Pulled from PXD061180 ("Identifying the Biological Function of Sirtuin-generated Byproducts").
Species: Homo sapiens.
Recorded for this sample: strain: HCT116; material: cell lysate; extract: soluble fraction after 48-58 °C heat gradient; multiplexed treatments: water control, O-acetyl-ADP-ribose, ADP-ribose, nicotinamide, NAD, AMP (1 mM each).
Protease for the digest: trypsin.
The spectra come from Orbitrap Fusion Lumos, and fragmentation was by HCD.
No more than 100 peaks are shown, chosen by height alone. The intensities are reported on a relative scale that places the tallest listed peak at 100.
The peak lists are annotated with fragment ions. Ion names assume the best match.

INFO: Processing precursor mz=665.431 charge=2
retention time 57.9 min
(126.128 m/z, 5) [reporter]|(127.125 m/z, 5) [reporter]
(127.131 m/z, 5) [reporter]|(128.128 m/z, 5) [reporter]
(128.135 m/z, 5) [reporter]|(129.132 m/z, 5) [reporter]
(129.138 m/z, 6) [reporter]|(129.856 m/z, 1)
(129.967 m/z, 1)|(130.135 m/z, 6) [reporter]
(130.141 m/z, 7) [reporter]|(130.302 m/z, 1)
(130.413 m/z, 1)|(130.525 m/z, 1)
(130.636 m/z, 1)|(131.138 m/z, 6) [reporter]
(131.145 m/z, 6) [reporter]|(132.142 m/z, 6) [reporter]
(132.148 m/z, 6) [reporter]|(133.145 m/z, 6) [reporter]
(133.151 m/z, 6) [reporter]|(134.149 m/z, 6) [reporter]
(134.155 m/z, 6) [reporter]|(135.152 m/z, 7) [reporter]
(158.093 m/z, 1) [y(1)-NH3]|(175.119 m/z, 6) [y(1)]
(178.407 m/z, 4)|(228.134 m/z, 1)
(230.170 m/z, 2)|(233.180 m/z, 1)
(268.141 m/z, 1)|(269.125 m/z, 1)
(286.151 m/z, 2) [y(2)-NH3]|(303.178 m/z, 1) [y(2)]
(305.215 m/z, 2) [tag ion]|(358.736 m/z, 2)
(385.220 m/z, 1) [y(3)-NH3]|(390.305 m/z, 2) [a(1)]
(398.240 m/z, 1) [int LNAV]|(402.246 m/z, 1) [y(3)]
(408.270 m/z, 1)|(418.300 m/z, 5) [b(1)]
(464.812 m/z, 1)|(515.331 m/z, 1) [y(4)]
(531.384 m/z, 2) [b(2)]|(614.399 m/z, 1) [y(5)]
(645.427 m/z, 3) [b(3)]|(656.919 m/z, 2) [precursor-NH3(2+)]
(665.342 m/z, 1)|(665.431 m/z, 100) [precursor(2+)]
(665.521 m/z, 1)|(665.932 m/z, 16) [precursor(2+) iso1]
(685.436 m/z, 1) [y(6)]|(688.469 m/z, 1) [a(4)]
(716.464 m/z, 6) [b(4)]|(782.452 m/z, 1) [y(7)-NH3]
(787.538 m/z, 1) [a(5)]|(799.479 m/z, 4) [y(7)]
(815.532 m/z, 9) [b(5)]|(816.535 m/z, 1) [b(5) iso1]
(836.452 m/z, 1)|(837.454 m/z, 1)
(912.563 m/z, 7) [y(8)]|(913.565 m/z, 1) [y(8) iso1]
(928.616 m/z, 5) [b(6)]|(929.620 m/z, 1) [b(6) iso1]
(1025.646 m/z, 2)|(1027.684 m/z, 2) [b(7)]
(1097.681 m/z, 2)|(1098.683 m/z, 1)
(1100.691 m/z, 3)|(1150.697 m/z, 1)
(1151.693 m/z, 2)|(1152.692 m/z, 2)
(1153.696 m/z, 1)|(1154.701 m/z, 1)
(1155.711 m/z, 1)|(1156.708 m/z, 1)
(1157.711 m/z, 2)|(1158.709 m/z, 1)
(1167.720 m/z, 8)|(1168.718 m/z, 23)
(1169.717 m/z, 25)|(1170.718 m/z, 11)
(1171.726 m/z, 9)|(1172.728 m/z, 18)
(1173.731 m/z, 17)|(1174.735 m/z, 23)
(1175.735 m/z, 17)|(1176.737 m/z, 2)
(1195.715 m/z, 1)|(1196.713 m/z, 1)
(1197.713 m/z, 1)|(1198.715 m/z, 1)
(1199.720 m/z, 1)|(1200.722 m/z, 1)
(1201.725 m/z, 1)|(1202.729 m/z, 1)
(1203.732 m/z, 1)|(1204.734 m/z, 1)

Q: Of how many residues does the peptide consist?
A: The peptide is 9 residues long.

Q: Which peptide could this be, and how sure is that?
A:
  (+304.21)-LLNAVIVQR (99%)

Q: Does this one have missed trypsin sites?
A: The peptide contains none.

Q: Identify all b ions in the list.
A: b1, b2, b3, b4, b5, b6 and b7.

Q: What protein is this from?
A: NSFL1 cofactor p47 (NSFL1C, Q9UNZ2), residues 360 to 368.

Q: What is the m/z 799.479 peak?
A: The ion observed at m/z 799.479 is y(7). It represents the last 7 residues (NAVIVQR), charge 1+.